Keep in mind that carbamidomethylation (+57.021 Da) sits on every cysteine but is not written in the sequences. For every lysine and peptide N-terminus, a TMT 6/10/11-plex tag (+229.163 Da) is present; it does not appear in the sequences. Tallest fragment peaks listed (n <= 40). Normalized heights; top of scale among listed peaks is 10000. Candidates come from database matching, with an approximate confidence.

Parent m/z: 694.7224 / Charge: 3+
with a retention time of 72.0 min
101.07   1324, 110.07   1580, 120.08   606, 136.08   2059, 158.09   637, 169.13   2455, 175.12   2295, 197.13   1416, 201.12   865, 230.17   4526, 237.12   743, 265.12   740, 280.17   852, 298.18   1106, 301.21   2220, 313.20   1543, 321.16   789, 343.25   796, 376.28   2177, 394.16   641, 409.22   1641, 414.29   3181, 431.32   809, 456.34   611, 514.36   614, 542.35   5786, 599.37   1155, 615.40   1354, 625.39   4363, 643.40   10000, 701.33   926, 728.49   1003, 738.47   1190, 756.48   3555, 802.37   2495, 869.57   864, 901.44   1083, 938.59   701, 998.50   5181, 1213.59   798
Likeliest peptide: ALQTILSQPVTYEAYR
Reliability: high, 99%
Other contenders: nothing close
Modified residues: only the fixed ones | Elemental formula: C92[13C]4H153N22[15N]O28 | Error: +4.5 ppm | Bond coverage: 12 of 15 | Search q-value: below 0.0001 | Protein match: Bcl-2-like protein 13 (Bcl2l13, P59017) | Residues: 119-134 | Organism: Mus musculus | Order taken from the database: S7-Q8, Y12-E13, A14-Y15
Labelled peaks:
Q immonium 101.07
Y immonium 136.08
y1-NH3 158.09
internal-PV-CO 169.13
y1 175.12
internal-PV 197.13
internal-LS 201.12
tag ion 230.17
internal-TY-CO 237.12
internal-TY 265.12
internal-PVT-H2O 280.17
internal-PVT 298.18
b1 301.21
y2-NH3 321.16
internal-TYE 394.16
y3 409.22
b2 414.29
a3 514.36
b3 542.35
a4 615.40
b4-H2O 625.39
b4 643.40
y5 701.33
a5 728.49
b5-H2O 738.47
b5 756.48
y6 802.37
b6 869.57
y7 901.44
b7-H2O 938.59
y8 998.50
y10 1213.59

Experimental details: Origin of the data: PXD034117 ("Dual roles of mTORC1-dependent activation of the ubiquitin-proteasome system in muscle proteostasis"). The origin of the sample is Mus musculus. Protein digestion was performed with trypsin. Acquisition instrument: Q Exactive HF.